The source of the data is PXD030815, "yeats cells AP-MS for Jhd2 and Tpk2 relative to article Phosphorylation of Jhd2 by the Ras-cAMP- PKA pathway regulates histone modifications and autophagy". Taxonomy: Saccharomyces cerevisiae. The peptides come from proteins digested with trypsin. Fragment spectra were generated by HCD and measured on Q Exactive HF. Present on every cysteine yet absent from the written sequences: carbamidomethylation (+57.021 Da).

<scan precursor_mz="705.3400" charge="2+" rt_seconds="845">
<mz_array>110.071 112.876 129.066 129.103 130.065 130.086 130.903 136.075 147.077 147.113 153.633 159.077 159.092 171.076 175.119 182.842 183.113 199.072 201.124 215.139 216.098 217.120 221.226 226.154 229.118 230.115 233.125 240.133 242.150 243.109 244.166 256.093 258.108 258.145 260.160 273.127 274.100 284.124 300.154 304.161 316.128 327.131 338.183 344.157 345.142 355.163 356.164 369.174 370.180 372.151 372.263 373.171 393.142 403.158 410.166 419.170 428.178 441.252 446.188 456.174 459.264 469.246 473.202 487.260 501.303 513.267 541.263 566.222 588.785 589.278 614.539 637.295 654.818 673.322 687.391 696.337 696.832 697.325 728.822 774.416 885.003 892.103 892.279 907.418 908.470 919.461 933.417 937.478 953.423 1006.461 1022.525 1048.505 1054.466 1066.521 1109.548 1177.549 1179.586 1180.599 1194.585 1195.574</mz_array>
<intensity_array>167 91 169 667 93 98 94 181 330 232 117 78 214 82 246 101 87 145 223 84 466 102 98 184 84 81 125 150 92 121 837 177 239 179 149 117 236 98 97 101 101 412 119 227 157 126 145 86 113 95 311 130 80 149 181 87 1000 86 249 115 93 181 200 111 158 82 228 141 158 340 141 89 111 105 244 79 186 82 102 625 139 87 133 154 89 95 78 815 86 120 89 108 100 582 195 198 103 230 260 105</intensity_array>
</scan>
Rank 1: TNQEYSWEKPK (almost certain, 99%)
Chemical formula: C63H92N16O21 | Precursor error: +2.2 ppm | Intensity explained: 52% | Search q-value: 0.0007 | Source protein: S-adenosylmethionine synthase 2 (SAM2, P19358) | Location: 370-380
Ions assigned:
147.113: y1
244.166: y2
372.263: y3
501.303: y4
687.391: y5
774.416: y6
937.478: y7
469.246: y7++
1066.521: y8
1194.585: y9
654.818: y10++
216.098: b2
344.157: b3
473.202: b4
129.103: y1-H2O
130.086: y1-NH3
226.154: y2-H2O
919.461: y7-H2O
1048.505: y8-H2O
1177.549: y9-NH3
588.785: y9-H2O++
589.278: y9-NH3++
199.072: b2-NH3
327.131: b3-NH3
456.174: b4-NH3
696.337: p-H2O++
696.832: p-NH3++
230.115: internal QE-CO
240.133: internal EK-H2O
243.109: internal NQ
258.108: internal QE
258.145: internal EK
316.128: internal WE
372.151: internal NQE
566.222: internal EYSW
136.075: imm. Y
159.092: imm. W